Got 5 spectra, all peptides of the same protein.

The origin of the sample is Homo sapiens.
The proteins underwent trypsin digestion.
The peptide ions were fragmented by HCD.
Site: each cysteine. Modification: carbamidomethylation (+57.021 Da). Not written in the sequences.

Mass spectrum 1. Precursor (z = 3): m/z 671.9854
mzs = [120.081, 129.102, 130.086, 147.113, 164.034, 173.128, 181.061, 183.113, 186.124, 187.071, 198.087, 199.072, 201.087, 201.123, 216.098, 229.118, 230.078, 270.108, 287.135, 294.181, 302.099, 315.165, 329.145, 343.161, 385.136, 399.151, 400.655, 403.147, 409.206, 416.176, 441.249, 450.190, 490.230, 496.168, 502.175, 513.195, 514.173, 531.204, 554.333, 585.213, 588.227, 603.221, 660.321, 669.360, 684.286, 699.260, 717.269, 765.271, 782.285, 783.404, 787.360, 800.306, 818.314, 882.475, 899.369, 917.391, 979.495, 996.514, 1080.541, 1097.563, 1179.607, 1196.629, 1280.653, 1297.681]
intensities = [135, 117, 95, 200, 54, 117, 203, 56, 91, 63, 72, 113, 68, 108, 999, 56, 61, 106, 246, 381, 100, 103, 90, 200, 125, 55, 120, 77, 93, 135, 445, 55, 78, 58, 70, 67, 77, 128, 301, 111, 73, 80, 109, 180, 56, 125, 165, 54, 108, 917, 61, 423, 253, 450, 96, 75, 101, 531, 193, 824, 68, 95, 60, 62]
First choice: SQAEDGETVTNVNDLFFK
Confidence: high, 99%
Competing matches: none
Fragment annotation: 216.098 (b2), 783.404 (y6), 1097.563 (y9), 996.514 (y8), 882.475 (y7), 441.249 (y3), 800.306 (b8-H2O), 294.181 (y2), 554.333 (y4), 818.314 (b8), 287.135 (b3), 343.161 (int. NDL), 147.113 (y1), 1080.541 (y9-NH3), 669.360 (y5), 717.269 (b7), 120.081 (F immonium), 416.176 (b4), 531.204 (b5), 699.260 (b7-H2O), 129.102 (y1-H2O), 173.128 (int. TV-CO), 199.072 (b2-NH3), 201.123 (int. TV), 270.108 (b3-NH3), 315.165 (int. VTN), 979.495 (y8-NH3), 302.099 (int. EDG), 899.369 (b9-H2O), 130.086 (y1-NH3), 1196.629 (y10), 329.145 (int. QAE), 490.230 (int. NDLF), 403.147 (int. DGET), 514.173 (b5-NH3), 917.391 (b9), 588.227 (b6), 198.087 (b2-H2O), 1179.607 (y10-NH3), 201.087 (int. AE), 513.195 (b5-H2O), 187.071 (int. GE), 1297.681 (y11), 230.078 (int. ND), 1280.653 (y11-NH3), 183.113 (int. TV-H2O), 229.118 (int. DL), 399.151 (b4-NH3)

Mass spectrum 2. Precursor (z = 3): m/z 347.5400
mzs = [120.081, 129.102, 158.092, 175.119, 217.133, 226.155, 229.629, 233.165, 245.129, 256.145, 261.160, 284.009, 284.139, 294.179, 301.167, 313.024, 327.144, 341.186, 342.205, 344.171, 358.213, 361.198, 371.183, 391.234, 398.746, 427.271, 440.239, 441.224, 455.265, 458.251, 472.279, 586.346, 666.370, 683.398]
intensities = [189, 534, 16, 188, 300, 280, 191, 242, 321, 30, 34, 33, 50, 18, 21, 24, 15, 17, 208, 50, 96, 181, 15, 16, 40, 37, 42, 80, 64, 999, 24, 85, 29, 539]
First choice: PFIPKPWR
Confidence: high, 99%
Competing matches: none
Fragment annotation: 458.251 (y3), 683.398 (y5), 245.129 (b2), 217.133 (a2), 226.155 (int. PK), 233.165 (int. FI-CO), 342.205 (y5^2), 229.629 (y3^2), 120.081 (F immonium), 175.119 (y1), 361.198 (y2), 358.213 (b3), 586.346 (y4), 441.224 (y3-NH3), 455.265 (b4), 344.171 (y2-NH3), 284.139 (int. PW), 440.239 (y3-H2O), 398.746 (y6^2), 427.271 (a4), 261.160 (int. FI), 256.145 (int. PW-CO), 666.370 (y5-NH3), 472.279 (y7^2), 158.092 (y1-NH3)

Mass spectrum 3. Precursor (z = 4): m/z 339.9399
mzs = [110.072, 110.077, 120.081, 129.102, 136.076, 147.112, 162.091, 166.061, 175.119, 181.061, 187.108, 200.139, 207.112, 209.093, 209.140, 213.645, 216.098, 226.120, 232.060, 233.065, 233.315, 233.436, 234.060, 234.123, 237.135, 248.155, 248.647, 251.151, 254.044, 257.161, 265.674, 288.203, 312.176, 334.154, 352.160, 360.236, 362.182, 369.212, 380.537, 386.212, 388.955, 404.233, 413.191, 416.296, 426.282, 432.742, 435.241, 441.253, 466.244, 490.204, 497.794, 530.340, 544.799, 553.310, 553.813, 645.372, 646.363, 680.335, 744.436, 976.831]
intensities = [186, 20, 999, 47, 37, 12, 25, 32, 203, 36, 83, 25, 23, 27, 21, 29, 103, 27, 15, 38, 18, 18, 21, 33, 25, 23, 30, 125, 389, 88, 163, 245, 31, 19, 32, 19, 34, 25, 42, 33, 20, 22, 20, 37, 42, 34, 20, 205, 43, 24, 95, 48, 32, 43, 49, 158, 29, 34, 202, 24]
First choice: FSQIHVDNKLR
Confidence: high, 99%
Competing matches: none
Fragment annotation: 120.081 (F immonium), 288.203 (y2), 441.253 (y7^2), 175.119 (y1), 744.436 (y6), 110.072 (H immonium), 265.674 (y4^2), 645.372 (y5), 251.151 (int. IH), 216.098 (int. SQ), 497.794 (y8^2), 257.161 (y4-NH3^2), 553.813 (y9-NH3^2 M+1), 530.340 (y4), 553.310 (y9-NH3^2), 466.244 (int. SQIH), 416.296 (y3), 432.742 (y7-NH3^2), 352.160 (int. HVD), 200.139 (y3-NH3^2), 237.135 (int. HV), 207.112 (a2), 209.140 (int. HV-CO)

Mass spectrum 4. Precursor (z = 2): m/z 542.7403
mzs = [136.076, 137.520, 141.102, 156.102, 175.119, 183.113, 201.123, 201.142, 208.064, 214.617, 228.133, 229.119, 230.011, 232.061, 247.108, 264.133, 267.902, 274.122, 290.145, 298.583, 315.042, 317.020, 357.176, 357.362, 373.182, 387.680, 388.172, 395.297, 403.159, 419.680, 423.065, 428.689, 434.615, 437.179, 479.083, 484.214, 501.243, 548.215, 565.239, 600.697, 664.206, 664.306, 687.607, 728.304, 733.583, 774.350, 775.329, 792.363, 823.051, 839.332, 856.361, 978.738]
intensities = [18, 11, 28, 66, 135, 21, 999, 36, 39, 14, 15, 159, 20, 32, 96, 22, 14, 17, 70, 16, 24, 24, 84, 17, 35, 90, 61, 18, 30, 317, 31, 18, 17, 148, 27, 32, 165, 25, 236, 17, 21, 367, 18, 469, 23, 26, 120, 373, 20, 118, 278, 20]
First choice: DIQYQM[Oxidation]DR
Confidence: high, 99%
Competing matches: none
Fragment annotation: 201.123 (a2), 728.304 (y5), 792.363 (y6-CH4SO), 664.306 (y5-CH4SO), 419.680 (y6-H2O^2), 856.361 (y6), 565.239 (y4), 501.243 (y4-CH4SO), 229.119 (b2), 437.179 (y3), 175.119 (y1), 839.332 (y6-NH3), 357.176 (b3), 290.145 (y2), 373.182 (y3-CH4SO), 548.215 (y4-NH3), 428.689 (y6^2), 136.076 (Y immonium), 274.122 (y4-H2O^2)

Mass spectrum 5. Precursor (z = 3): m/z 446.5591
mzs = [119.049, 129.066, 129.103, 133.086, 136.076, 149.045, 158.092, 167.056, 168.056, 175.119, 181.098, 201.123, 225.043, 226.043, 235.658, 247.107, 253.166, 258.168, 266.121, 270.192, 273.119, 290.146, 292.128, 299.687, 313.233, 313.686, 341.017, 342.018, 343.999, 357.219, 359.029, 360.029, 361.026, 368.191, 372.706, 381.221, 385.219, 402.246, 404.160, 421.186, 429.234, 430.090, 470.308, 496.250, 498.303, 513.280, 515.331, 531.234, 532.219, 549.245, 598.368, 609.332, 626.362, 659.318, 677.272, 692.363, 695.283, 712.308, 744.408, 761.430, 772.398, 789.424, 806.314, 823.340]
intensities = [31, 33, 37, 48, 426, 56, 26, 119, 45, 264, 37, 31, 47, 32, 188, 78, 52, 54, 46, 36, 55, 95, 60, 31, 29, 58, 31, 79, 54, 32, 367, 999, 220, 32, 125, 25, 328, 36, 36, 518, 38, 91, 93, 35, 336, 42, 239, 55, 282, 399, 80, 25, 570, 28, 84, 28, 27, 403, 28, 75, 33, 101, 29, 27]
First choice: LRDIQYQMDR
Confidence: high, 99%
Competing matches: none
Fragment annotation: 626.362 (b5), 421.186 (y3), 136.076 (Y immonium), 712.308 (y5), 549.245 (y4), 498.303 (b4), 385.219 (b3), 532.219 (y4-NH3), 175.119 (y1), 789.424 (b6), 290.146 (y2), 470.308 (a4), 598.368 (a5), 761.430 (a6), 292.128 (int. QY), 313.686 (b5^2), 531.234 (y4-H2O), 273.119 (y2-NH3), 253.166 (b2-NH3), 266.121 (y4-H2O^2), 513.280 (int. RDIQ), 270.192 (b2), 404.160 (y3-NH3), 772.398 (b6-NH3), 368.191 (b3-NH3), 823.340 (y6-NH3), 695.283 (y5-NH3), 158.092 (y1-NH3), 609.332 (b5-NH3)

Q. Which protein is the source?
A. Cytochrome P450 27C1 (CYP27C1, Q4G0S4).

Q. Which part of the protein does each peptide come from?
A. SQAEDGETVTNVNDLFFK (208-225), PFIPKPWR (280-287), FSQIHVDNKLR (299-309), LRDIQYQMDR (308-317), DIQYQMDR (310-317).

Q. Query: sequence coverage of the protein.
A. Of the 542 residues in the protein, the peptides cover 45, or 8%.